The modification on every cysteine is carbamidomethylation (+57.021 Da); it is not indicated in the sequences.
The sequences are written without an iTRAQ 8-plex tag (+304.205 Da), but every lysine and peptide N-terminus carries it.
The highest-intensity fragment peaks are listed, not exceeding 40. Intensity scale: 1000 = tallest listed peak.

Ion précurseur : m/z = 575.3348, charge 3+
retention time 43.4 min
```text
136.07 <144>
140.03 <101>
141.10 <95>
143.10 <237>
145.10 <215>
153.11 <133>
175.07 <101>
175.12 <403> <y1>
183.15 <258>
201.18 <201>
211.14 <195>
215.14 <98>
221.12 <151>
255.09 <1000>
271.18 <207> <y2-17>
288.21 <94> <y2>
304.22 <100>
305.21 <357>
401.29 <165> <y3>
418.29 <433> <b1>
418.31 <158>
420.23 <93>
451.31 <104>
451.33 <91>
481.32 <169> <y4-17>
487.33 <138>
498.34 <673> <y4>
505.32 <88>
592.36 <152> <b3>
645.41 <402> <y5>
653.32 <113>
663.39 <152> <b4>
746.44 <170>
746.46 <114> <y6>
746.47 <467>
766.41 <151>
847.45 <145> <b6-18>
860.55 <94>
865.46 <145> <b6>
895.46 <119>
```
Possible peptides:
  ISSAN[+0.9840]SLTFPILR: 95%
Theoretical neutral mass: 1722.9823 Da
Backbone bonds with an ion: 10 of 12
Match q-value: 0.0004
Protein: Conarachin (Q647H1)
Position in protein: 480-492
Organism: Arachis hypogaea
Neutral mass: 1722.983 Da

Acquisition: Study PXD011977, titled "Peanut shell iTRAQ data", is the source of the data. The biological material was derived from Arachis hypogaea. Recorded for this sample: run type: fraction series; material: shell; extract: high-pH reversed-phase peptide fraction; itraq channels: mixed treatment conditions. Enzymatic digestion was performed using trypsin. Note that the instrument was TripleTOF 5600.